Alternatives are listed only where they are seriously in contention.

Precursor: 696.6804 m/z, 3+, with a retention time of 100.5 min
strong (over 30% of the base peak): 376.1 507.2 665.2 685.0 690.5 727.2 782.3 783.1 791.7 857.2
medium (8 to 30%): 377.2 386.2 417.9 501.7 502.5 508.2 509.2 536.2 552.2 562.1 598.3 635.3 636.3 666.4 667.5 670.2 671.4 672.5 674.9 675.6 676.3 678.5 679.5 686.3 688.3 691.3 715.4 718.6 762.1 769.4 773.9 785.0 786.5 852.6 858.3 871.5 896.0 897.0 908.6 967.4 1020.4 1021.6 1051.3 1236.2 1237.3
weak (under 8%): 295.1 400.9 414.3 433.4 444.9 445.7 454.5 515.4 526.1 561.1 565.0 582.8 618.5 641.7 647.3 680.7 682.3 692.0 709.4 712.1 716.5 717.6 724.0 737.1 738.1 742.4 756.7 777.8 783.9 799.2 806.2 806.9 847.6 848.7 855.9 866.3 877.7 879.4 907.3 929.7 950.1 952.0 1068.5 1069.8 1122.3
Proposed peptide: (+229.16)-DTSC(+57.02)LTLTDDTEMK(+229.16) (prob. 99%)
Mods: a TMT 6/10/11-plex tag on the N-terminus, carbamidomethylation on C4 and a TMT 6/10/11-plex tag on K14
Formula: C80[13C]8H148N18[15N]2O33S2
Precursor mass error: +1.2 ppm
Share of listed intensity explained: 44%
Bond coverage: 9 of 13
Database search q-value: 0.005
Identified fragments:
  376.1 y(1)
  507.2 y(2)
  636.3 y(3)
  852.6 y(5)
  967.4 y(6)
  1068.5 y(7)
  641.7 y(9)^2+
  806.2 b(5)
  907.3 b(6)
  1020.4 b(7)
  676.3 b(10)^2+
  727.2 b(11)^2+
  791.7 b(12)^2+
  857.2 b(13)^2+
  501.7 b(7)-H2O^2+
  552.2 b(8)-H2O^2+
  782.3 b(12)-H2O^2+
  665.2 a(4)
  690.5 precursor-H2O^3+
  377.2 y(1) iso1
  508.2 y(2) iso1
  1021.6 b(7) iso1

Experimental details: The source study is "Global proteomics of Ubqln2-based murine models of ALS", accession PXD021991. Organisms in this study: Homo sapiens and Mus musculus. Experimental condition: material: hippocampus; tmt channels: Ubqln2 knockout and wild type littermates mixed; method: TMT10-plex SPS-MS3, Orbitrap Fusion; fraction: 9. Digestion was done with trypsin. Fragmentation used: CID. MS2 resolution: low (0.5 m/z tolerance).